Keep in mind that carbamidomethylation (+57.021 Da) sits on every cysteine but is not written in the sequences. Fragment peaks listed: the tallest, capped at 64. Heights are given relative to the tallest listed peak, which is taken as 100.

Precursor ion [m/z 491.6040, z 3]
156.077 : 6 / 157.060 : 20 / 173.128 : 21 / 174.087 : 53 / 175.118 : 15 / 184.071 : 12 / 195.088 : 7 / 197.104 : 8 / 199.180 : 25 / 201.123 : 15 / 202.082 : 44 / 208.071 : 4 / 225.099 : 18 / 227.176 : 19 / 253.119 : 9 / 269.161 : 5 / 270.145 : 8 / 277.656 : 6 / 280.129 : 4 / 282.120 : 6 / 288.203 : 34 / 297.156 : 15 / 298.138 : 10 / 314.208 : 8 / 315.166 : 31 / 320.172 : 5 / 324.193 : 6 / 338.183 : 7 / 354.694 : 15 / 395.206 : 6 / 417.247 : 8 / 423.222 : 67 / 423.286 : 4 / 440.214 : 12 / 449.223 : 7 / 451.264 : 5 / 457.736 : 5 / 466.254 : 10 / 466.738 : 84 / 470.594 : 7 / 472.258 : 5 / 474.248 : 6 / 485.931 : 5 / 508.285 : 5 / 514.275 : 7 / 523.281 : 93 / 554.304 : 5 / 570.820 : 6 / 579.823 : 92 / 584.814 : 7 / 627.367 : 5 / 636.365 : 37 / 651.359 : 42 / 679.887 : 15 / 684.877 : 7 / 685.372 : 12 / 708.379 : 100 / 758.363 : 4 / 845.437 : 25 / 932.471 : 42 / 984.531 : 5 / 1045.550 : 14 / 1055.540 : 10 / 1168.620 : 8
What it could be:
1. NSLLLSHGPHELR (firm, 99%)
PTMs: none
Formula: C64H105N21O19
Monoisotopic mass: 1471.7896 Da
Mass error: +0.4 ppm
Bonds covered: 12 of 12
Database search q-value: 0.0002
From protein: Vitellogenin domain-containing protein (RvY_01091-1, A0A1D1UL60)
Position in protein: 1384-1396
Species: Ramazzottius varieornatus
Precursor neutral mass: 1471.790 Da
Order not fixed by the main ion series: none
Interpreted peaks: 173.128 internal SL-28, 174.087 a2, 175.118 y1, 184.071 b2-18, 195.088 internal HG, 197.104 internal SH-28, 199.180 internal LL-28, 201.123 internal SL, 202.082 b2, 225.099 internal SH, 227.176 internal LL, 277.656 y4(2+), 282.120 internal SHG, 288.203 y2, 297.156 b3-18, 298.138 b3-17, 314.208 internal SLL, 315.166 b3, 320.172 internal LSH-18, 338.183 internal LSH, 354.694 y6(2+), 395.206 internal LSHG, 417.247 y3, 423.222 y7(2+), 451.264 internal LLSH, 457.736 y8-18(2+), 466.738 y8(2+), 485.931 precursor-17(3+), 514.275 y9-18(2+), 523.281 y9(2+), 554.304 y4, 570.820 y10-18(2+), 579.823 y10(2+), 636.365 y11(2+), 651.359 y5, 679.887 y12(2+), 708.379 y6, 845.437 y7, 932.471 y8, 1045.550 y9

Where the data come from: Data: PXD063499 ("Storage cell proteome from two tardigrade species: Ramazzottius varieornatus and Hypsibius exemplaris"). Species listed for the study: Ramazzottius varieornatus and Hypsibius exemplaris. Conditions of this sample: material: storage cells; treatment: starved 48 h. Digestion: trypsin. Spectra were recorded on Orbitrap Exploris 480 using HCD fragmentation.